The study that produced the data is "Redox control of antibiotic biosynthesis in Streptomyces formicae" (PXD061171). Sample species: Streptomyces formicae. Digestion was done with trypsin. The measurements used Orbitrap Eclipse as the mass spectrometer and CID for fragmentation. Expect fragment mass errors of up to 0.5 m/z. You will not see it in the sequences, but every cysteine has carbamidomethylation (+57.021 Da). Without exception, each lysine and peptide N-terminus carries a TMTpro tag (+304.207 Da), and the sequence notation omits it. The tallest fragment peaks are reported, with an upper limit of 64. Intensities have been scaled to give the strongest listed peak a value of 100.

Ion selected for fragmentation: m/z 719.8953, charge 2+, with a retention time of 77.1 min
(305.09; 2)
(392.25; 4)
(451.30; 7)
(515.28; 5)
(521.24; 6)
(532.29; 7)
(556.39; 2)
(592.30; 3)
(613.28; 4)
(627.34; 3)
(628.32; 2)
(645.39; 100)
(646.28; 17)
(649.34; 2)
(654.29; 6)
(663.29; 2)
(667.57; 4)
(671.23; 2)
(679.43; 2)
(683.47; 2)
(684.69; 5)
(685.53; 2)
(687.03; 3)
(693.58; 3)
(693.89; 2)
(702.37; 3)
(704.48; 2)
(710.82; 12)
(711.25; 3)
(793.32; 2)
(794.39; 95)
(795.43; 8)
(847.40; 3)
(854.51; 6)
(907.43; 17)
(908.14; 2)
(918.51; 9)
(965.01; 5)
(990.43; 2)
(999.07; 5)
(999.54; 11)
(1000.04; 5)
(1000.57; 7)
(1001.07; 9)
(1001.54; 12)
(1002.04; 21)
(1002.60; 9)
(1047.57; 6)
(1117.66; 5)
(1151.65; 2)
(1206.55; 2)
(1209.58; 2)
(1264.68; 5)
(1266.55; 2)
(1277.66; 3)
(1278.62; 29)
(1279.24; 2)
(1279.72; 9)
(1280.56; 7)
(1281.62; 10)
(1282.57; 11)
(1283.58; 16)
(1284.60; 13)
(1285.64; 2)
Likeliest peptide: SEASDLPLFR (99%)
Mods: only the fixed ones | Precursor error: -1.9 ppm | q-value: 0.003 | Protein's organism: Streptomyces formicae | Measured neutral mass: 1437.776 Da | Residues the ladder does not order: P7-L8
What each peak is:
* 392.25 = b1
* 521.24 = b2
* 532.29 = y4
* 592.30 = b3
* 627.34 = y5-18
* 645.39 = y5
* 646.28 = y5 M+1
* 679.43 = b4
* 710.82 = parent-18^2+
* 794.39 = b5
* 795.43 = b5 M+1
* 847.40 = y7
* 907.43 = b6
* 918.51 = y8
* 1047.57 = y9
* 1117.66 = b8
* 1264.68 = b9